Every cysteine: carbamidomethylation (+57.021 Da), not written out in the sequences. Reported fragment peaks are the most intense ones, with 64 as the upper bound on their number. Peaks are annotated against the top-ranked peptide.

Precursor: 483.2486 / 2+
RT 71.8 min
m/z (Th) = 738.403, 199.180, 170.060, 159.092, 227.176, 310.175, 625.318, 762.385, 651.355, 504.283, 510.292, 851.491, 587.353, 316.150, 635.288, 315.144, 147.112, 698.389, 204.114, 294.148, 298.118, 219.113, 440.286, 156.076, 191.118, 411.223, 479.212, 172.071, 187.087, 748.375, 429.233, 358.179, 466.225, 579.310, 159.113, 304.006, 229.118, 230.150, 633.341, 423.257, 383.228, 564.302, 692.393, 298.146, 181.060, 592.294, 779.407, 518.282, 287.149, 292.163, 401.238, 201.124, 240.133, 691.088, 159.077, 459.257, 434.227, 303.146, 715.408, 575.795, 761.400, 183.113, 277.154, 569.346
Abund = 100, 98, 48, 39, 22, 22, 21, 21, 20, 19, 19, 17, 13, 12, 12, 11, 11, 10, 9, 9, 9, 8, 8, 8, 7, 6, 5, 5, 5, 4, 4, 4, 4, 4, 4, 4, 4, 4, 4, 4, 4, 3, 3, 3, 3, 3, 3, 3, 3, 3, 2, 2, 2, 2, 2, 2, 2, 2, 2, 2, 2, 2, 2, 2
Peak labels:
| m/z | ion |
|---|---|
| 147.11 | y1 |
| 294.15 | y2 |
| 504.28 | y4 |
| 651.36 | y5 |
| 779.41 | y6 |
| 315.14 | b2 |
| 230.15 | y2-64 |
| 440.29 | y4-64 |
| 587.35 | y5-64 |
| 715.41 | y6-64 |
| 762.39 | y6-17 |
| 298.12 | b2-17 |
| 287.15 | a2 |
| 358.18 | int. PLM[Oxidation] |
| 159.09 | W immonium |
Putative IDs: {"WQFPLM[Oxidation]K": "99%"}
Monoisotopic mass: 964.4841 Da; Precursor mass error: -1.5 ppm; Share of listed intensity explained: 25%; Bonds covered: 5 of 6; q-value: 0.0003; Measured neutral mass: 964.483 Da

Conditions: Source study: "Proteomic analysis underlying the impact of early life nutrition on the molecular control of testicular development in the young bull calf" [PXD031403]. The origin of the sample is Bos taurus. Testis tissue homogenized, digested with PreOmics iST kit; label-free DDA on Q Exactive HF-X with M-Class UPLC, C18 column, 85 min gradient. Conditions of this sample: material: testes parenchyma. Protease for the digest: trypsin. Fragmentation used: HCD.